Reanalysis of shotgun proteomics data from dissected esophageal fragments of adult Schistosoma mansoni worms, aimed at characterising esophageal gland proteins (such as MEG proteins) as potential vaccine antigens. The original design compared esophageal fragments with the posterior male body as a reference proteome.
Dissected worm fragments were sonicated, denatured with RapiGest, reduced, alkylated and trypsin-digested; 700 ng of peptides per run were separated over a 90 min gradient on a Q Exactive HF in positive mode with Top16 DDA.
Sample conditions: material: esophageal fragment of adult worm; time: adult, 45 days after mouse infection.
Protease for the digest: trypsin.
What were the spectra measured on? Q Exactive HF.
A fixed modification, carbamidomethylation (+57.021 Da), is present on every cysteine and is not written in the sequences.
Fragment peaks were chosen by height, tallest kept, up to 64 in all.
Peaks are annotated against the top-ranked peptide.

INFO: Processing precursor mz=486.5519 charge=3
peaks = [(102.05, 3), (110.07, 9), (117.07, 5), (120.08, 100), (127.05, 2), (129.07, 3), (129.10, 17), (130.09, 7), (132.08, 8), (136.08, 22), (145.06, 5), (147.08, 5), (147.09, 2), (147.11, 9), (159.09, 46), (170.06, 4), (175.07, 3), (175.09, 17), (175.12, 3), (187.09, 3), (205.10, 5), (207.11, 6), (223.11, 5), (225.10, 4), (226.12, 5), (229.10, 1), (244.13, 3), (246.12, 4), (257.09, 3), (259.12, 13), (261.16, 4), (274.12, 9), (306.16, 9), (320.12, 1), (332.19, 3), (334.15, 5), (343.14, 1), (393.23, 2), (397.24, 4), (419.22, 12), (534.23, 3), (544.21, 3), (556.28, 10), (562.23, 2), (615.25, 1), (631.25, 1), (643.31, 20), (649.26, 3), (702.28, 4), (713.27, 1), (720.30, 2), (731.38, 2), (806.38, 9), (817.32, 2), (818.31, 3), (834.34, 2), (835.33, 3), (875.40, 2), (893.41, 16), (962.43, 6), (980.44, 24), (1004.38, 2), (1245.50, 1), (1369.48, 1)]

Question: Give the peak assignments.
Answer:
- y(1), 147.11
- y(2), 261.16
- y(3), 332.19
- y(4), 419.22
- y(5), 556.28
- y(6), 643.31
- y(7), 806.38
- y(8), 893.41
- y(9), 980.44
- b(2), 145.06
- y(1)-H2O, 129.10
- y(1)-NH3, 130.09
- y(2)-NH3, 244.13
- y(8)-H2O, 875.40
- y(9)-H2O, 962.43
- b(2)-H2O, 127.05
- b(3)-H2O, 274.12
- a(2), 117.07
- internal-SS-CO, 147.08
- internal-SS, 175.07
- internal-SH, 225.10
- internal-FW-CO, 306.16
- internal-FW, 334.15
- H immonium, 110.07
- F immonium, 120.08
- Y immonium, 136.08
- W immonium, 159.09

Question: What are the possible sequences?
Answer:
  GSFWSSYSHSANK, 99%

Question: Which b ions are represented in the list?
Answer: b2.